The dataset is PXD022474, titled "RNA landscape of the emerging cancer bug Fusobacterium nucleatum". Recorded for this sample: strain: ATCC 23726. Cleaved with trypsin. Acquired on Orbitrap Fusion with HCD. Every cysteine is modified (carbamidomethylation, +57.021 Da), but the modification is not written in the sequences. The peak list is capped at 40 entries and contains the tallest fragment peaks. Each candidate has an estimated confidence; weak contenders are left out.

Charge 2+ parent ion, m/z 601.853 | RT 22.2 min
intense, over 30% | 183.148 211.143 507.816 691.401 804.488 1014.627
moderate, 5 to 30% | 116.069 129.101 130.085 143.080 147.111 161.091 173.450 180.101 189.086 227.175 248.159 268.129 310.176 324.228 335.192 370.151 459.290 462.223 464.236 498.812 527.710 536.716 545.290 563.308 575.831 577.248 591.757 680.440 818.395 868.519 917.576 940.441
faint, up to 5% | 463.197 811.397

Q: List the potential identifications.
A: STPLIKVESTK 99%

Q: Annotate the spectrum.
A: {"y9(2+)": 507.82, "y7": 804.49, "y9": 1014.63, "int. PL": 211.14, "y6": 691.40, "a2": 161.09, "b2": 189.09, "y5": 563.31, "y1": 147.11, "y8": 917.58, "y3": 335.19, "y1-NH3": 130.09, "y4": 464.24, "int. PLI": 324.23, "y8(2+)": 459.29, "b8": 868.52, "y5-H2O": 545.29, "y9-H2O(2+)": 498.81, "y2": 248.16, "int. PLIKVE": 680.44, "b3-H2O": 268.13, "int. LI": 227.18}

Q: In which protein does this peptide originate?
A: threonine ammonia-lyase (ilvA, D5RDB3), residues 101 to 111.

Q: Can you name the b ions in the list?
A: b2 and b8.

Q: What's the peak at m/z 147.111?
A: m/z 147.111 is assigned as y1, that is, the last residue (K), charge 1+.

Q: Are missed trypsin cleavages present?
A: 1 (after K6).